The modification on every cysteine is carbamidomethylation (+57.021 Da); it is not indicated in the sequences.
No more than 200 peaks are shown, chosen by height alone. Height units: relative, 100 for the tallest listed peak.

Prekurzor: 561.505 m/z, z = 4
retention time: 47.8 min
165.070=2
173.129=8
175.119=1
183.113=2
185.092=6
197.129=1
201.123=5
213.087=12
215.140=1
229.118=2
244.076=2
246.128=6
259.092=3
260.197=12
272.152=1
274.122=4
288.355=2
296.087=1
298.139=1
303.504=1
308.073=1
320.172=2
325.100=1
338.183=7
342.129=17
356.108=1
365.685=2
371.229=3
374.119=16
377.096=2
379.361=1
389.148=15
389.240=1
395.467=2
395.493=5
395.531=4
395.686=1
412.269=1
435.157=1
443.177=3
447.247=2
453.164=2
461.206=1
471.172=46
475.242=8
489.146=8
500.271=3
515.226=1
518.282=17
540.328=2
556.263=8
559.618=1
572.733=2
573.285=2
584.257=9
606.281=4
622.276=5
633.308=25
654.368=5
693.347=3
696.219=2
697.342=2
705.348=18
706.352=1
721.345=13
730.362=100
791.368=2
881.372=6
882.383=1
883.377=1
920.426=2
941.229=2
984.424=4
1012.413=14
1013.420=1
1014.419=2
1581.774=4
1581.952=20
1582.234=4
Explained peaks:
- 260.197: y2 +IK
- 389.240: y3 +E
- 518.282: y4 +E
- 633.308: y5 +D
- 730.362: y6 +P
- 365.685: y6^2
- 201.123: b2 +SI
- 338.183: b3 +H
- 475.242: b4 +H
- 622.276: b5 +M[Oxidation]
- 721.345: b6 +V
- 881.372: b7 +C
- 1012.413: b8 +M
- 371.229: y3-H2O
- 500.271: y4-H2O
- 183.113: b2-H2O
- 320.172: b3-H2O
- 229.118: b4-H2O^2
- 173.129: a2
- 447.247: a4
- 693.347: a6
- 984.424: a8
- 185.092: int PD-CO
- 213.087: int PD
- 246.128: int CL-CO
- 259.092: int EE
- 274.122: int CL
- 342.129: int PDE
- 356.108: int DEE-H2O
- 374.119: int DEE
- 389.148: int CLD
- 471.172: int PDEE
- 584.257: int PDEEI
- 882.383: b7 isotope
- 1013.420: b8 isotope
Leading candidate: SIHHM[Oxidation]VCMCLDIPDEEIK
Estimated confidence: strong, 90%
Lower-ranked matches: SIHHMVCM[Oxidation]CLDIPDEEIK, very weak, 10%
Calculated mass: 2241.9891 Da | Explained intensity: 74% | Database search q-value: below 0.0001 | Neutral mass: 2241.991 Da | Order not shown by the fragments: S1-I2, C9-I12, I17-K18

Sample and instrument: Sample species: Schistosoma mansoni. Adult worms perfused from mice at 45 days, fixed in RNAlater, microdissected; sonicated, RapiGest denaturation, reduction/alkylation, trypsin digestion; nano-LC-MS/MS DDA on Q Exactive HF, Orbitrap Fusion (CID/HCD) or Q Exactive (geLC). Sample conditions: material: esophageal fragment; time: adult, 45 days after mouse infection. Enzyme used for proteolysis: trypsin.